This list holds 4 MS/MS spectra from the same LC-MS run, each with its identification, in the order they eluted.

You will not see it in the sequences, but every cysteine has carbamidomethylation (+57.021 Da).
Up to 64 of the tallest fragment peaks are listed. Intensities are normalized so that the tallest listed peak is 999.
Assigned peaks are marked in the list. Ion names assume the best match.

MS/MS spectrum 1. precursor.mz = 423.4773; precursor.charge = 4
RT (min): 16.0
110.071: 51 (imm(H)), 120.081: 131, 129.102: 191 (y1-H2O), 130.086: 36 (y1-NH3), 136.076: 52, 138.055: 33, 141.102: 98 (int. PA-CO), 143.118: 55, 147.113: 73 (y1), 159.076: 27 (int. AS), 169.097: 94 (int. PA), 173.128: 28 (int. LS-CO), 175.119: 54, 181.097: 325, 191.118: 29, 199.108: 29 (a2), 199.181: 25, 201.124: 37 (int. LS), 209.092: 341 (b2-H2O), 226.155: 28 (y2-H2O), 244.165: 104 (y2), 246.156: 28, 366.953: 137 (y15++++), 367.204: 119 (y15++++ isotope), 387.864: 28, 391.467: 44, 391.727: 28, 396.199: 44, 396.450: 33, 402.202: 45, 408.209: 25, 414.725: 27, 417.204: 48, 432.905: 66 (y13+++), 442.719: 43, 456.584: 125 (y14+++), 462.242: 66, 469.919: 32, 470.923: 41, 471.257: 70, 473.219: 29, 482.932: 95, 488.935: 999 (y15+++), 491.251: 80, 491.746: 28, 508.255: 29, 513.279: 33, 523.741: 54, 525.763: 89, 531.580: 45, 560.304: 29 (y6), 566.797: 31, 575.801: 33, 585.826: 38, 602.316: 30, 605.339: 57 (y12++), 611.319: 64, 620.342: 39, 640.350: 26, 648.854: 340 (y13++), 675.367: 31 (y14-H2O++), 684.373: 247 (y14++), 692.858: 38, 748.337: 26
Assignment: EPPASGSHRVLSGTAPK - 90%
Precursor error: +0.2 ppm; Backbone bonds with an ion: 7 of 16

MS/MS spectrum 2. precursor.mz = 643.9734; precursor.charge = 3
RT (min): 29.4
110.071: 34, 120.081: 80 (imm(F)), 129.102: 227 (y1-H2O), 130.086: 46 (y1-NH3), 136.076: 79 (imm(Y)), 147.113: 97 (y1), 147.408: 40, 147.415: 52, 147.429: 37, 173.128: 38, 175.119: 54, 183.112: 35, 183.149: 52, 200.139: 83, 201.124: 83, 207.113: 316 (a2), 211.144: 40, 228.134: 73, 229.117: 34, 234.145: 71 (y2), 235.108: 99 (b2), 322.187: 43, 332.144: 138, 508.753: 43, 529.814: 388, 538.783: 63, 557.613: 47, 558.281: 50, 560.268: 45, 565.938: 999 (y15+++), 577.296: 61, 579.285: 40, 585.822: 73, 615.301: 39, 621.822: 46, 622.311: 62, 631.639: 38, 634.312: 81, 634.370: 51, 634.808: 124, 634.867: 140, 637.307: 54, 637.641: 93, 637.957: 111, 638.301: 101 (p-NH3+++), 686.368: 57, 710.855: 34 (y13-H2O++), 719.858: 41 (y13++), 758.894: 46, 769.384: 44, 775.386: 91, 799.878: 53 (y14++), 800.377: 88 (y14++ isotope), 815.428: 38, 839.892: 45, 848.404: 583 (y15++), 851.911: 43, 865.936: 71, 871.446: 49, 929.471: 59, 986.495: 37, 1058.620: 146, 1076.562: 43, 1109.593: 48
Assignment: SFPCEQKGLDNGYSISK - 90%
Precursor error: +2.4 ppm; Backbone bonds with an ion: 5 of 16

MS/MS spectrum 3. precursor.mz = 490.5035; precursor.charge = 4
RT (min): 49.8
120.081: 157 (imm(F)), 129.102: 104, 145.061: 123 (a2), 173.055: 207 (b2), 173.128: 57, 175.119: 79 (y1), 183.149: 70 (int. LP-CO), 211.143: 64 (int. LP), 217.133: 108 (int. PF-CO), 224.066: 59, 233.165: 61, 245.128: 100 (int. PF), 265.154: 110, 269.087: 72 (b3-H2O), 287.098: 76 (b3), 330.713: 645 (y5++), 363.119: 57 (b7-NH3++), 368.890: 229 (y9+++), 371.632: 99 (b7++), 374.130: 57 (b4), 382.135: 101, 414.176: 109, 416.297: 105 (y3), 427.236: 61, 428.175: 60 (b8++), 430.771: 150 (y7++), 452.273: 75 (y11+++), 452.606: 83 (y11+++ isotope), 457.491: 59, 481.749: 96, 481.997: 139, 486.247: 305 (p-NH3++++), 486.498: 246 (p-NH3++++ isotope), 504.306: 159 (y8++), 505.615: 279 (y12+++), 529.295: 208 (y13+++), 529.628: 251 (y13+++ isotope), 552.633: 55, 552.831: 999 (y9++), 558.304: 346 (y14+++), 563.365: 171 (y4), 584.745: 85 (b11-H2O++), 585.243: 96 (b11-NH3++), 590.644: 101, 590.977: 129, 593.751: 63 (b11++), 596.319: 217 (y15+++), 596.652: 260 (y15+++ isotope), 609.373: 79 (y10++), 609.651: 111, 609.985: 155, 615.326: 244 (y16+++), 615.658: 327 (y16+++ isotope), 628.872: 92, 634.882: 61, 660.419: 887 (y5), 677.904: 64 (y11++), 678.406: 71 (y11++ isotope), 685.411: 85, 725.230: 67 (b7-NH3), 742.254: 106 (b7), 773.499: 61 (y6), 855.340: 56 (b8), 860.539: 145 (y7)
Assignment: DGNSACHLPFSLPFLKR - 99%
Precursor error: +0.8 ppm; Backbone bonds with an ion: 15 of 16

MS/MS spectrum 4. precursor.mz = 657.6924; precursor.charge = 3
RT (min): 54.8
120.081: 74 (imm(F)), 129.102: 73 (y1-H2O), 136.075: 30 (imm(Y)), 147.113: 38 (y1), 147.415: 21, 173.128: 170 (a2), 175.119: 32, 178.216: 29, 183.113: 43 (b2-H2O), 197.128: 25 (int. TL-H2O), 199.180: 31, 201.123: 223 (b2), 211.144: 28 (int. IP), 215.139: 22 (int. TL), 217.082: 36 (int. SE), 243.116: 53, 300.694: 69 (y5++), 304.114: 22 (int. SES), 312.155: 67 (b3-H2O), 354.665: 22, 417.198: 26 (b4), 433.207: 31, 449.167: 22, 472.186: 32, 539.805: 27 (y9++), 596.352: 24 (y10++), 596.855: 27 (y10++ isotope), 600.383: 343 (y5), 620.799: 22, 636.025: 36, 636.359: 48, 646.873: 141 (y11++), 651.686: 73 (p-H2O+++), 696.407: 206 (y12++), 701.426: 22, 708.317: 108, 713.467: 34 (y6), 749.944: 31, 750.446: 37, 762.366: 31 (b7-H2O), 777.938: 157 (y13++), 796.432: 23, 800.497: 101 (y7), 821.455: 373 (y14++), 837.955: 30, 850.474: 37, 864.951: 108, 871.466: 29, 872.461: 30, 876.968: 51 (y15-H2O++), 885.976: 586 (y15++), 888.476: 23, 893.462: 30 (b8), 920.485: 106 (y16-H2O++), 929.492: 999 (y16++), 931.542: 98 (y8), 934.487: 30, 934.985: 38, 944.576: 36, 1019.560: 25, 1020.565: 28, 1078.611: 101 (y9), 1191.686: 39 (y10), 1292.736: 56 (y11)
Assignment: ISESYVTLFMSIPLSRK - 99%
Precursor error: +0.3 ppm; Backbone bonds with an ion: 13 of 16

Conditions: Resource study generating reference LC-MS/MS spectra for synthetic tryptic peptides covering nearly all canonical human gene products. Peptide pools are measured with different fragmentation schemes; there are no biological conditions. Recorded for this sample: run type: standard. Fragmentation | HCD. No biological sample was used; the peptides were synthesised.